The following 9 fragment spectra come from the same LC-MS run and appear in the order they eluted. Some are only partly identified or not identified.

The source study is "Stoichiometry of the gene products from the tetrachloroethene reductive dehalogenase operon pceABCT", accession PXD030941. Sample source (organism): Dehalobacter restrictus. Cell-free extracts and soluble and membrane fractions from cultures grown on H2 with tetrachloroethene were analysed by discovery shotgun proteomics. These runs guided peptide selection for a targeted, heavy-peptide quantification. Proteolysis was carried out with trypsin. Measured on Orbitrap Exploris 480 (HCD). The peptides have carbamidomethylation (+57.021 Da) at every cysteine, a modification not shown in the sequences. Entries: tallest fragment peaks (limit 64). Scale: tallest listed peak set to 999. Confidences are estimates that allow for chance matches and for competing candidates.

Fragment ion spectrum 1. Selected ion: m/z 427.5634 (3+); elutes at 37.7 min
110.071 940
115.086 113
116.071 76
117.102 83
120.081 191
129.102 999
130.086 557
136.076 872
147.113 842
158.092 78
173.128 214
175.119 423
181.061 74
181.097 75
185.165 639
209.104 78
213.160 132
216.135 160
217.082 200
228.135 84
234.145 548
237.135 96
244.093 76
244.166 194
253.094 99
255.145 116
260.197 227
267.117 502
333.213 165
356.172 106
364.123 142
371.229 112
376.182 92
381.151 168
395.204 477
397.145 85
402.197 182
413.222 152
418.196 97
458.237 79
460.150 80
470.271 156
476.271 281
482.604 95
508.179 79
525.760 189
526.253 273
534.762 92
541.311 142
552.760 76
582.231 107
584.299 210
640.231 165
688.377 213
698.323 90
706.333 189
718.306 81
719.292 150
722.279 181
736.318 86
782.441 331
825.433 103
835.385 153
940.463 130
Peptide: IVQDHFAHVSK
Probability correct: 0.99
Mass error: +0.8 ppm
Taxon: Dehalobacter restrictus
Order not fixed by the main ion series: none
What each peak is: H immonium at 110.071 | F immonium at 120.081 | y1-18 at 129.102 | y1-17 at 130.086 | y1 at 147.113 | a2 at 185.165 | int AH at 209.104 | b2 at 213.160 | y2-18 at 216.135 | int VQ at 228.135 | y2 at 234.145 | int HV at 237.135 | int QD at 244.093 | int DH at 253.094 | y3 at 333.213 | int HFA at 356.172 | int QDH at 381.151 | int AHVS at 395.204 | y7^2 at 413.222 | y4 at 470.271 | y9-18^2 at 525.760 | y9-17^2 at 526.253 | y9^2 at 534.762 | y5 at 541.311 | y10^2 at 584.299 | y6 at 688.377 | y7 at 825.433 | y8 at 940.463

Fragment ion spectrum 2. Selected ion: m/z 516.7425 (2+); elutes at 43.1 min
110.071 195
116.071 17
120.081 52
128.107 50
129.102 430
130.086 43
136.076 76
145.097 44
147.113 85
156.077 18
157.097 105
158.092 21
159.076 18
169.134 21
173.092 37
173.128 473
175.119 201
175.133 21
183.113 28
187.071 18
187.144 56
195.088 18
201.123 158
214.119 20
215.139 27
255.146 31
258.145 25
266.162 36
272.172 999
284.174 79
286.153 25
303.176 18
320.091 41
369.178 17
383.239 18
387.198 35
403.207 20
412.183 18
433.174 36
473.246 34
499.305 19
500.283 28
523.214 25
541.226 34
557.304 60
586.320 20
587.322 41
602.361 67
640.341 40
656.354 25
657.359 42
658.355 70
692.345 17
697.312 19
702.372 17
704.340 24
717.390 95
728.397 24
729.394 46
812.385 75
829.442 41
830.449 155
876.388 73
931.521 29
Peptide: GVGDM[Oxidation]GLDPR
Probability correct: 0.99
Mass error: -0.1 ppm
Taxon: Dehalobacter restrictus
Order not fixed by the main ion series: G1-V2
What each peak is: a2 at 129.102 | b2 at 157.097 | y1-17 at 158.092 | y1 at 175.119 | b3 at 214.119 | y2-17 at 255.146 | y2 at 272.172 | int GDM[Oxidation] at 320.091 | y3 at 387.198 | b5-64 at 412.183 | int DM[Oxidation]GL at 433.174 | y4 at 500.283 | y5 at 557.304 | y6-64 at 640.341 | b8-64 at 697.312 | y6 at 704.340 | y8-64 at 812.385 | y8 at 876.388

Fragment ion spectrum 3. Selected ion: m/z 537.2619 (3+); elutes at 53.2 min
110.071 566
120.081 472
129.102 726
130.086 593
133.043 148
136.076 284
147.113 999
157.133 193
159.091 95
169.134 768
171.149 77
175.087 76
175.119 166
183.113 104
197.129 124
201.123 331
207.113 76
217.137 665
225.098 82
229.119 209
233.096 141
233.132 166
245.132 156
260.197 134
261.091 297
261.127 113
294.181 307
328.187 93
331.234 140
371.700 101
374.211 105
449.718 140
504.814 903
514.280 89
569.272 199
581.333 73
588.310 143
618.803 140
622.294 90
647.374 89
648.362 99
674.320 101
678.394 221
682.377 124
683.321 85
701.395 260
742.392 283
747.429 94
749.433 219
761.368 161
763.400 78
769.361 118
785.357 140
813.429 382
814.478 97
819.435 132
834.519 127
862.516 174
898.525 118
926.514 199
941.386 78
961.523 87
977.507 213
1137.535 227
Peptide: IMEVCGTHTSSIFK
Probability correct: 0.99
Mass error: -0.1 ppm
Taxon: Dehalobacter restrictus
Order not fixed by the main ion series: I1-M2, G6-T7, S10-I12
What each peak is: H immonium at 110.071 | F immonium at 120.081 | y1-18 at 129.102 | y1-17 at 130.086 | C(cam) immonium at 133.043 | y1 at 147.113 | a2 at 217.137 | b2 at 245.132 | y2 at 294.181 | y10^2 at 569.272 | y5 at 581.333 | y11^2 at 618.803 | y12-18^2 at 674.320 | y6 at 682.377 | y12^2 at 683.321 | y7 at 819.435 | y9 at 977.507 | y10 at 1137.535

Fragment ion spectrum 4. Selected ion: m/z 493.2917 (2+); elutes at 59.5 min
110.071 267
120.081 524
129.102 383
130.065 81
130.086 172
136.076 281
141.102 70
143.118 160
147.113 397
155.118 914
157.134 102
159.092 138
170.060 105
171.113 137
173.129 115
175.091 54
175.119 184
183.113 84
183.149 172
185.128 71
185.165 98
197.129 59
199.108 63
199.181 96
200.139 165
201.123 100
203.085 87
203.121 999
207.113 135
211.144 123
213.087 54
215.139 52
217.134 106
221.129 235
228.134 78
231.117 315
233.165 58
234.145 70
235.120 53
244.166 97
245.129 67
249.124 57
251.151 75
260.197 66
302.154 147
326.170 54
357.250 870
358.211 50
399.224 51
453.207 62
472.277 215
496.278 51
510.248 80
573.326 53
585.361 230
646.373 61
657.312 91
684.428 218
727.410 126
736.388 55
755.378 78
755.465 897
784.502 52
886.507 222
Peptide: VMAVLDPIK
Probability correct: 0.99
Mass error: +1.1 ppm
Taxon: Dehalobacter restrictus
Order not fixed by the main ion series: none
What each peak is: y1-18 at 129.102 | y1-17 at 130.086 | int AV-28 at 143.118 | y1 at 147.113 | int AV at 171.113 | int MA-28 at 175.091 | int PI-28 at 183.149 | int MA at 203.085 | a2 at 203.121 | int PI at 211.144 | int DP at 213.087 | b2 at 231.117 | y2 at 260.197 | b3 at 302.154 | int LDP at 326.170 | y3 at 357.250 | int AVLD at 399.224 | y4 at 472.277 | y5 at 585.361 | y6 at 684.428 | y7 at 755.465 | y8 at 886.507

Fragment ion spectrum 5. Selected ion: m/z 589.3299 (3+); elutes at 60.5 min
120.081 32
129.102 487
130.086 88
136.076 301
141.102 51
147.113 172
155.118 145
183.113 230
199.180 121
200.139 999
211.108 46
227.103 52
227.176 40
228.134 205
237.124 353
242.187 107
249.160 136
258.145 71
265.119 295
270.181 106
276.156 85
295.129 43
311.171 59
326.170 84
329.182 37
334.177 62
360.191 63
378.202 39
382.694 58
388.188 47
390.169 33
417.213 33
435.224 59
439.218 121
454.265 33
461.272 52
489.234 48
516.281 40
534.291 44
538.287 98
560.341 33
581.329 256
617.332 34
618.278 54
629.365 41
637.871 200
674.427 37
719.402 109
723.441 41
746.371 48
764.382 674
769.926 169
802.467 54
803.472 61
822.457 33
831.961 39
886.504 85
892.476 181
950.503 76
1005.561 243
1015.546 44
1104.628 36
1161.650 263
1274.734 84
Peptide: NLTYIGVLKPEVYEK
Probability correct: 0.99
Mass error: +1.0 ppm
Taxon: Dehalobacter restrictus
Order not fixed by the main ion series: N1-L2, P10-E11
What each peak is: y1-18 at 129.102 | y1-17 at 130.086 | Y immonium at 136.076 | y1 at 147.113 | a2 at 200.139 | b2-17 at 211.108 | int PE at 227.103 | b2 at 228.134 | int TY-28 at 237.124 | int LK at 242.187 | y2-18 at 258.145 | int TY at 265.119 | int IGV at 270.181 | y2 at 276.156 | b3-18 at 311.171 | int PEV at 326.170 | b3 at 329.182 | int YIG at 334.177 | int LTY-18 at 360.191 | int LTY at 378.202 | y6^2 at 382.694 | int TYIG at 435.224 | y3 at 439.218 | int KPEV at 454.265 | int PEVY at 489.234 | y4 at 538.287 | y10^2 at 581.329 | int PEVYE at 618.278 | y11^2 at 637.871 | y12^2 at 719.402 | y6-18 at 746.371 | y6 at 764.382 | y13^2 at 769.926 | y7 at 892.476 | y8 at 1005.561 | y9 at 1104.628 | y10 at 1161.650 | y11 at 1274.734

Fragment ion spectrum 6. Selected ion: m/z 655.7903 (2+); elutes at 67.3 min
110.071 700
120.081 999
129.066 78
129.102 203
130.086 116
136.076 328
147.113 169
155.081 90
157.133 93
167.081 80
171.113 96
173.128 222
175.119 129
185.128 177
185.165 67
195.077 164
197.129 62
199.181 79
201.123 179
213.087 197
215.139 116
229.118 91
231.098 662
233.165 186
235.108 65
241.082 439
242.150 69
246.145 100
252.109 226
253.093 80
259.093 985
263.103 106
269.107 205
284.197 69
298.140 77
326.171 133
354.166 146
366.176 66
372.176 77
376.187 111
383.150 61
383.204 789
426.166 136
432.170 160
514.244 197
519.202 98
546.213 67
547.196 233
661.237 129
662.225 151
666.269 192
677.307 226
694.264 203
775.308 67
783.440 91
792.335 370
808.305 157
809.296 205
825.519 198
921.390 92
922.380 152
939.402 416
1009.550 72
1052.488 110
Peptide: EEIFDYMHNI
Probability correct: 0.99
Mass error: +0.9 ppm
Taxon: Dehalobacter restrictus
Order not fixed by the main ion series: N9-I10
What each peak is: H immonium at 110.071 | F immonium at 120.081 | Y immonium at 136.076 | y2-17 at 229.118 | a2 at 231.098 | int FD-28 at 235.108 | b2-18 at 241.082 | y2 at 246.145 | int HN at 252.109 | b2 at 259.093 | int FD at 263.103 | int MH at 269.107 | b3-18 at 354.166 | y3-17 at 366.176 | b3 at 372.176 | int IFD at 376.187 | int MHN at 383.150 | y3 at 383.204 | int FDY at 426.166 | int YMH at 432.170 | y4 at 514.244 | int YMHN at 546.213 | int DYMH at 547.196 | y5 at 677.307 | y6-17 at 775.308 | y6 at 792.335 | y7-18 at 921.390 | y7-17 at 922.380 | y7 at 939.402 | y8 at 1052.488

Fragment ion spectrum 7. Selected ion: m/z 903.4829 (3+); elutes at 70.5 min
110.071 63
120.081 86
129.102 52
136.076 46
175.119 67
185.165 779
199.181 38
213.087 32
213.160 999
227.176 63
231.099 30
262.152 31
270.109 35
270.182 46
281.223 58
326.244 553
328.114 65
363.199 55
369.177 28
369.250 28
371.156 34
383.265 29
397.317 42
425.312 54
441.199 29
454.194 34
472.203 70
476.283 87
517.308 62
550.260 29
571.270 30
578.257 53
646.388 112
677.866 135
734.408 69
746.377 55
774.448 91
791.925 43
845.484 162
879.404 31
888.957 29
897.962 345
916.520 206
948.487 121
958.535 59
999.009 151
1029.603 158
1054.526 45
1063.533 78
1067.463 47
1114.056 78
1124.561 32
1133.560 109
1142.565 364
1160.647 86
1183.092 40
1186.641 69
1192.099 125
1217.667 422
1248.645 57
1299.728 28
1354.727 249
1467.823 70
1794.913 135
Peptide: VILVGTETTPDDIHGMLAAQGILTSR
Probability correct: 0.99
Mass error: +2.0 ppm
Taxon: Dehalobacter restrictus
Order not fixed by the main ion series: V1-I2, P10-D11, G21-I22
What each peak is: H immonium at 110.071 | y1 at 175.119 | a2 at 185.165 | int IL-28 at 199.181 | int PD at 213.087 | b2 at 213.160 | int IL at 227.176 | int TE at 231.099 | y2 at 262.152 | int LVG at 270.182 | b3 at 326.244 | int PDD at 328.114 | y3 at 363.199 | int ILVG at 383.265 | a4 at 397.317 | b4 at 425.312 | int PDDI at 441.199 | y4 at 476.283 | int PDDIH at 578.257 | y6 at 646.388 | y13^2 at 677.866 | y14^2 at 734.408 | y7 at 774.448 | y15^2 at 791.925 | y8 at 845.484 | y17-18^2 at 888.957 | y17^2 at 897.962 | y9 at 916.520 | y18^2 at 948.487 | y19^2 at 999.009 | y10 at 1029.603 | y20-18^2 at 1054.526 | y20^2 at 1063.533 | y21^2 at 1114.056 | y22-18^2 at 1133.560 | y22^2 at 1142.565 | y11 at 1160.647 | y23-18^2 at 1183.092 | y23^2 at 1192.099 | y12 at 1217.667 | y24^2 at 1248.645 | prec^2 at 1354.727 | y14 at 1467.823 | y17 at 1794.913

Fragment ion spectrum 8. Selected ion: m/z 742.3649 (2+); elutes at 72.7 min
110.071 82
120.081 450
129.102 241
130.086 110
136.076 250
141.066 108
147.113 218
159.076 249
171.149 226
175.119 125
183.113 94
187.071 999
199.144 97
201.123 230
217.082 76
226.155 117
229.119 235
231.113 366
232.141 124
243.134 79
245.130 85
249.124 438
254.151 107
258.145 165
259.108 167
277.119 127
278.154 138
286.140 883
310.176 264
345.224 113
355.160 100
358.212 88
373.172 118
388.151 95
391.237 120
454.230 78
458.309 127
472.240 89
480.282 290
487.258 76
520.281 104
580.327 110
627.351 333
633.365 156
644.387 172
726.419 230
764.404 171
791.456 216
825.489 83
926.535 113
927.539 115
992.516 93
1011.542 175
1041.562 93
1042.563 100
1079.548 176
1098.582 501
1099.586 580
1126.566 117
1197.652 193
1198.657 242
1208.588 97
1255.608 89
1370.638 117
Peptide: IDEDGYFWIIGR
Probability correct: 0.99
Mass error: +0.6 ppm
Taxon: Dehalobacter restrictus
Order not fixed by the main ion series: G5-Y6
What each peak is: F immonium at 120.081 | Y immonium at 136.076 | y1 at 175.119 | a2 at 201.123 | b2 at 229.119 | y2 at 232.141 | y3 at 345.224 | y4 at 458.309 | y5 at 644.387 | y6 at 791.456 | y8 at 1011.542 | y9 at 1126.566 | y10 at 1255.608 | y11 at 1370.638

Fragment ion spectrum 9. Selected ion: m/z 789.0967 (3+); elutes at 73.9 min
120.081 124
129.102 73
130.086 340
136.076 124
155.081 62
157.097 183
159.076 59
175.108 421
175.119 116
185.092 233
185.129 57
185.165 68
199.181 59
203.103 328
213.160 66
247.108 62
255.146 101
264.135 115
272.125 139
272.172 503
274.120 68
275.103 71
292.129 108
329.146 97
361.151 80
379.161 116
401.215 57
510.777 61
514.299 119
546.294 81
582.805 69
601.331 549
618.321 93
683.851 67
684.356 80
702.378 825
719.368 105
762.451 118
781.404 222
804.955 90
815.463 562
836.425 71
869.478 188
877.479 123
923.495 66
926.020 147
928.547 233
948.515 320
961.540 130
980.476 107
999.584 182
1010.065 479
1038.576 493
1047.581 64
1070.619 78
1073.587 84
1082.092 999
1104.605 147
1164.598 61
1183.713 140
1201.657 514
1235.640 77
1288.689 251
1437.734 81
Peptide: TTSGPAIERPGDLAALLTSLEPR
Probability correct: 0.65
Could also be: TTSGPAIERPGDLAAILTSLEPR - 0.30
What each peak is, assuming the first: int GP at 155.081 | a2 at 175.108 | y1 at 175.119 | b2-18 at 185.092 | int AI at 185.129 | b2 at 203.103 | y2-17 at 255.146 | b3-18 at 272.125 | y2 at 272.172 | b4-18 at 329.146 | y3 at 401.215 | y4 at 514.299 | y5 at 601.331 | b14^2 at 683.851 | b14^2 13C at 684.356 | y6 at 702.378 | b15^2 at 719.368 | y15^2 at 804.955 | y7 at 815.463 | y16^2 at 869.478 | y17^2 at 926.020 | y8 at 928.547 | y18^2 at 961.540 | y9 at 999.584 | y19^2 at 1010.065 | y20^2 at 1038.576 | y10 at 1070.619 | y21-17^2 at 1073.587 | y21^2 at 1082.092 | y11 at 1183.713 | b15 at 1437.734